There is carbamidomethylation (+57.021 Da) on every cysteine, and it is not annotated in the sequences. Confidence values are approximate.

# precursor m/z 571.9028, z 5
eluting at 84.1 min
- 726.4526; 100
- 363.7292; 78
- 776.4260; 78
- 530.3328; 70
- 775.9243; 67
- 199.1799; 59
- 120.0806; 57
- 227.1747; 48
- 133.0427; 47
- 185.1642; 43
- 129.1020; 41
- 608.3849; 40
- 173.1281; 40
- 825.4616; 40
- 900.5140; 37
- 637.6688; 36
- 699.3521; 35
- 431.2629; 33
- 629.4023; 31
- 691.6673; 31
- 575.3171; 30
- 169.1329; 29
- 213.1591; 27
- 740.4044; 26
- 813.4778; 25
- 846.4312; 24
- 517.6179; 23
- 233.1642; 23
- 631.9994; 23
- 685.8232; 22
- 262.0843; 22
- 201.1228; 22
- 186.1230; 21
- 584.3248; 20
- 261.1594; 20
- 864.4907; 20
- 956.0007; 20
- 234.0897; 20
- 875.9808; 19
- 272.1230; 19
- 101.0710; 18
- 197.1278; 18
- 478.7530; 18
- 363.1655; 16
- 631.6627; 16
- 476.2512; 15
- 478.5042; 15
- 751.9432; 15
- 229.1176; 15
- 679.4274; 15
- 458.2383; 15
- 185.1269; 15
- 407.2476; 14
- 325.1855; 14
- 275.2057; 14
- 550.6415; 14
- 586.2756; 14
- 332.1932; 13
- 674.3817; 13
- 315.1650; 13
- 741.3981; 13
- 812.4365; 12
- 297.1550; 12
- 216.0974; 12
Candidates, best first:
* VSQFLVDGVCTVANCVGKELAPHVKK (highly likely)
Mods: only the fixed ones | Chemical formula: C125H207N35O37S2 | Mass error: -2.0 ppm | Bond coverage: 12 of 25 | Protein match: Spartin (SPART, Q8N0X7) | Organism: Homo sapiens | Order not fixed by the main ion series: V1-Q3, F4-L5, D7-G8, N14-L20, P22-V24
Peaks accounted for:
- 726.4526; 100 = unknown
- 363.7292; 78 = unknown
- 776.4260; 78 = y14++ iso1
- 530.3328; 70 = unknown
- 775.9243; 67 = y14++
- 199.1799; 59 = unknown
- 120.0806; 57 = imm. F
- 227.1747; 48 = unknown
- 133.0427; 47 = imm. C(cam)
- 185.1642; 43 = unknown
- 129.1020; 41 = y1-H2O
- 608.3849; 40 = y5
- 173.1281; 40 = unknown
- 825.4616; 40 = y15++
- 900.5140; 37 = unknown
- 637.6688; 36 = y17+++
- 699.3521; 35 = unknown
- 431.2629; 33 = unknown
- 629.4023; 31 = unknown
- 691.6673; 31 = unknown
- 575.3171; 30 = b5
- 169.1329; 29 = unknown
- 213.1591; 27 = unknown
- 740.4044; 26 = y13++
- 813.4778; 25 = unknown
- 846.4312; 24 = b8
- 517.6179; 23 = y14+++
- 233.1642; 23 = unknown
- 631.9994; 23 = unknown
- 685.8232; 22 = unknown
- 262.0843; 22 = unknown
- 201.1228; 22 = unknown
- 186.1230; 21 = unknown
- 584.3248; 20 = y16+++
- 261.1594; 20 = unknown
- 864.4907; 20 = unknown
- 956.0007; 20 = y17++
- 234.0897; 20 = unknown
- 875.9808; 19 = y16++
- 272.1230; 19 = VDG internal
- 101.0710; 18 = imm. Q
- 197.1278; 18 = unknown
- 478.7530; 18 = unknown
- 363.1655; 16 = SQF internal
- 631.6627; 16 = unknown
- 476.2512; 15 = SQFL internal
- 478.5042; 15 = unknown
- 751.9432; 15 = unknown
- 229.1176; 15 = unknown
- 679.4274; 15 = y6
- 458.2383; 15 = unknown
- 185.1269; 15 = unknown
- 407.2476; 14 = unknown
- 325.1855; 14 = unknown
- 275.2057; 14 = y2
- 550.6415; 14 = y15+++
- 586.2756; 14 = unknown
- 332.1932; 13 = unknown
- 674.3817; 13 = b6
- 315.1650; 13 = b3
- 741.3981; 13 = unknown
- 812.4365; 12 = unknown
- 297.1550; 12 = b3-H2O
- 216.0974; 12 = unknown

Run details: Sampled organism(s): Homo sapiens. Digestion enzyme: trypsin. The data were collected using HCD fragmentation.